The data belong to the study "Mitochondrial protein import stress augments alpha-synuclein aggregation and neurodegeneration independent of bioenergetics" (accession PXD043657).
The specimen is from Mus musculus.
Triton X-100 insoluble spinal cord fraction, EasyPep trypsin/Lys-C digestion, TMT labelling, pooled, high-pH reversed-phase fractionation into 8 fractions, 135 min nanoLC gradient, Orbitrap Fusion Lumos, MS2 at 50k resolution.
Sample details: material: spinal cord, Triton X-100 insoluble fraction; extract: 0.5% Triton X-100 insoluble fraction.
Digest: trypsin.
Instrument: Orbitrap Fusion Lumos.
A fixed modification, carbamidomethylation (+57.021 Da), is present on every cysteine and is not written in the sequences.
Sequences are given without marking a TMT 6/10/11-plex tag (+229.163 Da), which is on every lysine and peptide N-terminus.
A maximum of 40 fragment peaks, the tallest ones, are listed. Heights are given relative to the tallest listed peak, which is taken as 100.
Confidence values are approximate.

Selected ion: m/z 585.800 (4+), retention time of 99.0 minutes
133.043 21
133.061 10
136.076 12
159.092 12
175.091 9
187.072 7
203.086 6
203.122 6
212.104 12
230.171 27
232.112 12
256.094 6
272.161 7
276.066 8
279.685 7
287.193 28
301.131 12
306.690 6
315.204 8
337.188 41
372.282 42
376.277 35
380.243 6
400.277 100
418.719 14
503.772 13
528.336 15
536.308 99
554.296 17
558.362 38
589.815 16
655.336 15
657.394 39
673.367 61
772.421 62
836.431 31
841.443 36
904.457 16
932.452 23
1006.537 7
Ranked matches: {"GLWADCVMATGLYHCK": "almost certain, 99%"}
Modifications: only the fixed ones; Share of listed intensity explained: 87%; Bond coverage: 13 of 15; From protein: Claudin-11 (Cldn11, Q60771); Residues: 51-66; Species: Mus musculus; Precursor neutral mass: 2339.171 Da; Stretches of unproven order: W3-A4, G11-L12
Annotated peaks:
133.043 21 C(cam) immonium
133.061 10 unknown
136.076 12 Y immonium
159.092 12 W immonium
175.091 9 int. MA-CO
187.072 7 int. AD
203.086 6 int. MA
203.122 6 unknown
212.104 12 unknown
230.171 27 whole tag
232.112 12 unknown
256.094 6 unknown
272.161 7 int. TGL
276.066 8 int. DC
279.685 7 unknown
287.193 28 b1
301.131 12 int. YH
306.690 6 unknown
315.204 8 unknown
337.188 41 y3^2
372.282 42 a2
376.277 35 y1
380.243 6 unknown
400.277 100 b2
418.719 14 y4^2
503.772 13 y6^2
528.336 15 unknown
536.308 99 y2
554.296 17 y7^2
558.362 38 a3
589.815 16 y8^2
655.336 15 y9^2
657.394 39 b4
673.367 61 y3
772.421 62 b5
836.431 31 y4
841.443 36 unknown
904.457 16 a6
932.452 23 b6
1006.537 7 y6